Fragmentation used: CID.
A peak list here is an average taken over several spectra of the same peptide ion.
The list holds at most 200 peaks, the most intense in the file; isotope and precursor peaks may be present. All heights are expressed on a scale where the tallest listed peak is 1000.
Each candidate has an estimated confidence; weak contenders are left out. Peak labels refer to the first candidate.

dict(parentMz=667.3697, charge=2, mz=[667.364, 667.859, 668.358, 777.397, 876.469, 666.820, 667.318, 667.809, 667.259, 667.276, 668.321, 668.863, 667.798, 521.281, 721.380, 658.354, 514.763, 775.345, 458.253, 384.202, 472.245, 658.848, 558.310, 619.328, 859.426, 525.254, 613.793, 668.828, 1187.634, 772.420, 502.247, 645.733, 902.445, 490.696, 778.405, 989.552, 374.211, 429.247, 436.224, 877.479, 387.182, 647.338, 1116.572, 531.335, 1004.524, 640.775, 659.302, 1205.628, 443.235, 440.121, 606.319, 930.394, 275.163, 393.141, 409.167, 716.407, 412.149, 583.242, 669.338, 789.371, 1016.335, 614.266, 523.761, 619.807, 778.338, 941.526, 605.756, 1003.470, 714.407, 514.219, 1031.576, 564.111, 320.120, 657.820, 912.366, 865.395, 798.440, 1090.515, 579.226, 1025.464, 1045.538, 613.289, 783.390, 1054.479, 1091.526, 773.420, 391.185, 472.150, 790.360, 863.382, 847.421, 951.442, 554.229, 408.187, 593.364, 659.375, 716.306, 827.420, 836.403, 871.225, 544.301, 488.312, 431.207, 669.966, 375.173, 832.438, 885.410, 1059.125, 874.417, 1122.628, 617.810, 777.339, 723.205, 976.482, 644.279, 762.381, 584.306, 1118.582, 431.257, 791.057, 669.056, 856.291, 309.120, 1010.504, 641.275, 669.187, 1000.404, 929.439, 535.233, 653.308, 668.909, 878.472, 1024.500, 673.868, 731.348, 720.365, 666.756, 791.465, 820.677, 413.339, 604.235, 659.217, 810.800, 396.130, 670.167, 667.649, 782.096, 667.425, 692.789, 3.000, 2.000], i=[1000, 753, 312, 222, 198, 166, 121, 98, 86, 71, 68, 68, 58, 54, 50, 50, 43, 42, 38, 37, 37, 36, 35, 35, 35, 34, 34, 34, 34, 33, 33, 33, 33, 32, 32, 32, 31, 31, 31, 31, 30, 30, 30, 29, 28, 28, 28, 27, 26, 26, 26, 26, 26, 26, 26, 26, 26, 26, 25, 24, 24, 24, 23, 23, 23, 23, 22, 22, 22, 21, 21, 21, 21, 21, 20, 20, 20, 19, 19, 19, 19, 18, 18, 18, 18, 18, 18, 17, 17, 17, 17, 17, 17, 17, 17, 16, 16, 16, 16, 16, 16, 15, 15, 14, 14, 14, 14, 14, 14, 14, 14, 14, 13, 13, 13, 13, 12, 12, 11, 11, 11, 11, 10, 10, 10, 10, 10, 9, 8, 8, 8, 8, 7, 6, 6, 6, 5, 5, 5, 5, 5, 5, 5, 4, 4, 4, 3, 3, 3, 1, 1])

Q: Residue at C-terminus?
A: Lysine [K].

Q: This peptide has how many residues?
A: Peptide length = 14 residues.

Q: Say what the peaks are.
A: 275.163 is y3 +GAK; 720.365 is y8; 777.397 is y9 +G; 876.469 is y10 +V; 989.552 is y11 +L; 1118.582 is y12 +E; 1205.628 is y13 +S; 458.253 is b4; 772.420 is b8; 859.426 is b9 +S; 1116.572 is b12 +LSG; 1187.634 is b13 +A; 544.301 is y6-H2O; 521.281 is b11-H2O^2; 658.354 is p-H2O^2; 667.364 is p^2; 658.848 is p-H2O^2 M+1; 773.420 is b8 M+1; 778.405 is y9 M+1; 877.479 is y10 M+1; 878.472 is y10 M+2

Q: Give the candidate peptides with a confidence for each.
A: KSELVGASSLSGAK
Match confidence: 99%
Close rivals: none

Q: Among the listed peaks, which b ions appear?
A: b4, b8, b9, b12 and b13.

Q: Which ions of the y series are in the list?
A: y3, y8, y9, y10, y11, y12 and y13.